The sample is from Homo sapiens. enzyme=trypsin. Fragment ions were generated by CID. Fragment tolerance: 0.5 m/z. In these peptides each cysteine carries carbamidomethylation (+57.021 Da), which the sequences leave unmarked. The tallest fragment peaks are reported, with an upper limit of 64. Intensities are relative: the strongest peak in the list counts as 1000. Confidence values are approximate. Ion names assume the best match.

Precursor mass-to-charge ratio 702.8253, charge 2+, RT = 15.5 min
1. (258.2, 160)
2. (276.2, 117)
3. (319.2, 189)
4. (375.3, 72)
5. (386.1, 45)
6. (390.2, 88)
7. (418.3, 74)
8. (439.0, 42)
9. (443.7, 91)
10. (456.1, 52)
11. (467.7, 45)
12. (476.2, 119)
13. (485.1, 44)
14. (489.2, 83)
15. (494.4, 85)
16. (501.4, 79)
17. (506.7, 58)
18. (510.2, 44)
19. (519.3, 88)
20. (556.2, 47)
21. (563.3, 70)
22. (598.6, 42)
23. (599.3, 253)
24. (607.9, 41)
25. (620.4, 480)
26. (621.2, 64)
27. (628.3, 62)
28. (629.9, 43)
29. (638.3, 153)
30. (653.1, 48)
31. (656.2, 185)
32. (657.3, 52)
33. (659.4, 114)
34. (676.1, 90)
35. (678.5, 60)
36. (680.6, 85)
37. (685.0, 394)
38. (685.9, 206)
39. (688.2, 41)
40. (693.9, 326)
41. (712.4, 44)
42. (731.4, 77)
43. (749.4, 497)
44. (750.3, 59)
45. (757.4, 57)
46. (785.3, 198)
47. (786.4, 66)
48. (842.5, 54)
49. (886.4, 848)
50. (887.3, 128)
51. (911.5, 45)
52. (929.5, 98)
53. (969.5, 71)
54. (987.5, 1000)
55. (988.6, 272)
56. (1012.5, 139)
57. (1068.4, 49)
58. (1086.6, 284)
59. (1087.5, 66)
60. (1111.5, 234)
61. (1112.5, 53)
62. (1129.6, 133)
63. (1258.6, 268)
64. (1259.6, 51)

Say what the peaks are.
- 276.2: y2
- 375.3: y3
- 476.2: y4
- 563.3: y5
- 620.4: y6
- 749.4: y7
- 886.4: y8
- 443.7: y8^2+
- 519.3: b4
- 656.2: b5
- 785.3: b6
- 842.5: b7
- 929.5: b8
- 1129.6: b10
- 1258.6: b11
- 258.2: y2-H2O
- 731.4: y7-H2O
- 501.4: b4-H2O
- 638.3: b5-H2O
- 911.5: b8-H2O
- 1012.5: b9-H2O
- 1111.5: b10-H2O
- 628.3: a5
- 757.4: a6
- 693.9: prec-H2O^2+
- 621.2: y6 13C
- 657.3: b5 13C
- 750.3: y7 13C
- 786.4: b6 13C
- 887.3: y8 13C
- 1259.6: b11 13C

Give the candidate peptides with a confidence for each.
CQVMHEGSTVEK
Probability correct: 90%

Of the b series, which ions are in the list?
b4, b5, b6, b7, b8, b10 and b11.